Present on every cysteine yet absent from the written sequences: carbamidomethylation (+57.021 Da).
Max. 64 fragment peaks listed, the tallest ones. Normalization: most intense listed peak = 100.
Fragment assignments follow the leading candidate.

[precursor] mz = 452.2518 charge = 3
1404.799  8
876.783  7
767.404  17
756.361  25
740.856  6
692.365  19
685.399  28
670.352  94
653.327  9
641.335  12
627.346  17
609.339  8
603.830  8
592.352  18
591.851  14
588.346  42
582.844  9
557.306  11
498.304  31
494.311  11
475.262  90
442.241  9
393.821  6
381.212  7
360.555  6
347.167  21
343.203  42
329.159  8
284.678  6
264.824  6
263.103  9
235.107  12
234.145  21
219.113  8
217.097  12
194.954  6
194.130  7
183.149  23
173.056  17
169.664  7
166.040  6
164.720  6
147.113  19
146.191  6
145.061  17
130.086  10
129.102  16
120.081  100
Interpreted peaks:
mz,ion
670.352,b5
475.262,y4
343.203,y6 2+
588.346,y5
498.304,LRLD internal
685.399,y6
147.113,y1
592.352,y10 2+ iso1
173.056,b1
767.404,b6
145.061,a1
129.102,y1-H2O
591.851,y10 2+
130.086,y1-NH3
442.241,b3
582.844,y10-H2O 2+
653.327,b5-NH3
329.159,GRD internal
Interpretation: (+43.01)-ELRLDPIGRDK
Conf.: 0.90
Modifications: carbamylation on the N-terminus | Formula: C57H99N19O19 | Precursor error: -2.1 ppm | Cleavages seen: 6 of 10 | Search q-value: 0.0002 | Protein: Remodeling and spacing factor 1-like (LOC113497447, A0A7E5VXF6) | Location: 135-145 | Species: Trichoplusia ni

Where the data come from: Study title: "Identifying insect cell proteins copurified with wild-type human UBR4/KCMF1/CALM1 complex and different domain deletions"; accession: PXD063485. The biological material was derived from Trichoplusia ni. The sample: strain: High Five cells; material: purified recombinant human UBR4/KCMF1/CALM1 complex with copurified insect proteins; extract: HisTrap affinity and size-exclusion purification. The protease here was trypsin. MS2 spectra: HCD, acquired on Orbitrap Exploris 480.